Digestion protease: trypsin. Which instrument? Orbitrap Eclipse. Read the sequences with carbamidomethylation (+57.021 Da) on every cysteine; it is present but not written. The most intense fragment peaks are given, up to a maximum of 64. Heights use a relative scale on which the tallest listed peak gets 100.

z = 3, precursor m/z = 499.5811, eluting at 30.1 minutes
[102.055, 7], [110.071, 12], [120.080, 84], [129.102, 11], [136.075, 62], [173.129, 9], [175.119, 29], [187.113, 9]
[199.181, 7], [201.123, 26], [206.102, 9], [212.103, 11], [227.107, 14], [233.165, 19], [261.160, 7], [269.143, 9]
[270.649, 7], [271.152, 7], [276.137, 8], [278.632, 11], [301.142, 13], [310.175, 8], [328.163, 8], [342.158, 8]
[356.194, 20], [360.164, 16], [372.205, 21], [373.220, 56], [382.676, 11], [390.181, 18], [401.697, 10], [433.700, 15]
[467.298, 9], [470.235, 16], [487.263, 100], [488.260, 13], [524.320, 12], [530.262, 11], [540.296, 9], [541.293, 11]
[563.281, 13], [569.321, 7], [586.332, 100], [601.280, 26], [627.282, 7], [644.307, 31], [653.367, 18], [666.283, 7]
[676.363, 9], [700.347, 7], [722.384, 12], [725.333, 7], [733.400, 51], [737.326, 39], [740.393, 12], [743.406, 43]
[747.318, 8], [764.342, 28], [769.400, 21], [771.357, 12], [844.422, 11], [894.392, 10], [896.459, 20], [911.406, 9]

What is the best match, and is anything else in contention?
M(ox)KNPNYFVNPTR, probability 99%

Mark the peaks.
175.119	y1
373.220	y3
187.113	y3++
487.263	y4
586.332	y5
733.400	y6
896.459	y7
276.137	b2
390.181	b3
601.280	b5
301.142	b5++
764.342	b6
382.676	b6++
911.406	b7
356.194	y3-NH3
470.235	y4-NH3
700.347	b6-CH4SO
747.318	b6-NH3
894.392	b7-NH3
212.103	internal NP
120.080	Imm-F
136.075	Imm-Y

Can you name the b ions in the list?
b2, b3, b5, b6 and b7.

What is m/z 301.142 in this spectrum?
m/z 301.142 is identified as b5++, representing the first 5 residues (MKNPN), charge 2+.

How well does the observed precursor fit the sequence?
theoretical_mz=499.5820; error=-1.8 ppm.